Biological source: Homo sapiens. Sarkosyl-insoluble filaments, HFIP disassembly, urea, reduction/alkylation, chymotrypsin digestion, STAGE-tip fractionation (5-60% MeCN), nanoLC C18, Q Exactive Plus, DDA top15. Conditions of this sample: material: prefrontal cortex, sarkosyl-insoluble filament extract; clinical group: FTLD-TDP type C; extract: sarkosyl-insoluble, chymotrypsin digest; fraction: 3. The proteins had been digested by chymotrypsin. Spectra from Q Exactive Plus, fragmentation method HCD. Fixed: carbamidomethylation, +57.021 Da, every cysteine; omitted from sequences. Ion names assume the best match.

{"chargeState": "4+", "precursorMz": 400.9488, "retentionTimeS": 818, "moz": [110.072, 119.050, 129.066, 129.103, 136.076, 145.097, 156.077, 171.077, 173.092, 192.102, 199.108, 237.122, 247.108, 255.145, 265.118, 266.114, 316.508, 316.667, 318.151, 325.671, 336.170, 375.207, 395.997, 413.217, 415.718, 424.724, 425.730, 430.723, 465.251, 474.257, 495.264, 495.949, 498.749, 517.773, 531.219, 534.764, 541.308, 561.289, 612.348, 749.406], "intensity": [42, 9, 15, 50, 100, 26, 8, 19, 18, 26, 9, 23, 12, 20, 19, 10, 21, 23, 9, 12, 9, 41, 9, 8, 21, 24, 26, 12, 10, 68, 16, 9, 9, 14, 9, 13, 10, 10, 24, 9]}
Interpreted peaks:
  255.145 y2
  413.217 y4
  541.308 y5
  612.348 y6
  749.406 y7
  375.207 y7²⁺
  425.730 y8²⁺
  474.257 y9²⁺
  316.508 y9³⁺
  517.773 y10²⁺
  561.289 y11²⁺
  265.118 b2
  465.251 y9-H2O²⁺
  247.108 b2-H2O
  237.122 a2
  129.066 internal AG
  145.097 internal TA-CO
  173.092 internal TA
  199.108 internal PT
  336.170 internal PTH
  110.072 Imm-H
  136.076 Imm-Y
Proposed peptide: YTAGSSSPTHAKSAHV (0.99)
Molecular formula: C68H105N21O24; Precursor error: +1.2 ppm; Explained intensity: 65%; Bonds covered: 10 of 15; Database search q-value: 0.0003; From protein: Claudin-11 (CLDN11, O75508); Position in protein: 192-207; Organism: Homo sapiens; Order taken from the database: Y1-T2, A3-S5, S13-A14, H15-V16